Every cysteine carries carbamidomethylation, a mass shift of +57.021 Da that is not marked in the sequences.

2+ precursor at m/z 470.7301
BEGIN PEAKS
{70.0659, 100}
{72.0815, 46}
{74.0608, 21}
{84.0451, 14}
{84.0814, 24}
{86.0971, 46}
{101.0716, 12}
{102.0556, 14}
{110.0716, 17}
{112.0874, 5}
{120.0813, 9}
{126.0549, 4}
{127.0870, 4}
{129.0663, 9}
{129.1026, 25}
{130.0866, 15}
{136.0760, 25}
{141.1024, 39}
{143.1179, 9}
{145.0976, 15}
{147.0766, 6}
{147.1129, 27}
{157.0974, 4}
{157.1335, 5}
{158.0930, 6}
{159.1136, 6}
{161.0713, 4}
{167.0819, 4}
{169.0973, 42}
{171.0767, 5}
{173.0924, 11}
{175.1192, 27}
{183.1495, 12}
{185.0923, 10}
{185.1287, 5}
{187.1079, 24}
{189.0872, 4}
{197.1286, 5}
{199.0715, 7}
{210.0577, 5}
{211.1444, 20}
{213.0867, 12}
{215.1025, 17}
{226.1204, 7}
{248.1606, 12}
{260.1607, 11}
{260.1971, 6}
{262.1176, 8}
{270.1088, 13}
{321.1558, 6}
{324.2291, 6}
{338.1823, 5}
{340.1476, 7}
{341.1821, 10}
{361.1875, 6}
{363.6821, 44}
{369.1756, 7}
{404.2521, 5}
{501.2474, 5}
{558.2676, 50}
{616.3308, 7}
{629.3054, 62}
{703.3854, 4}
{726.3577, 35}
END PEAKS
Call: VDPAGYYR
Est. probability: 99%
Modified residues: none
Elemental formula: C43H61N11O13
Precursor error: +0.7 ppm
Matched intensity: 57%
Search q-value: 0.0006
Protein's organism: Caenorhabditis elegans
Precursor neutral mass: 939.446 Da
Order not fixed by the main ion series: V1-D2
Fragment ions:
m/z 175.1192: y1
m/z 338.1823: y2
m/z 501.2474: y3
m/z 558.2676: y4
m/z 629.3054: y5
m/z 726.3577: y6
m/z 363.6821: y6^2
m/z 215.1025: b2
m/z 158.0930: y1-NH3
m/z 321.1558: y2-NH3
m/z 187.1079: a2
m/z 101.0716: internal AG-CO
m/z 129.0663: internal AG
m/z 141.1024: internal PA-CO
m/z 169.0973: internal PA
m/z 185.0923: internal DP-CO
m/z 213.0867: internal DP
m/z 226.1204: internal PAG
m/z 70.0659: P immonium
m/z 72.0815: V immonium
m/z 112.0874: R-NH3 immonium
m/z 136.0760: Y immonium

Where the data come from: Species listed for the study: Caenorhabditis elegans and Homo sapiens. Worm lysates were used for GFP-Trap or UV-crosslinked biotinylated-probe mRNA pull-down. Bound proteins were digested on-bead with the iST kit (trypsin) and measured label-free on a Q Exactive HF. Digestion: trypsin. Tandem mass spectra were obtained on Q Exactive HF by means of HCD fragmentation.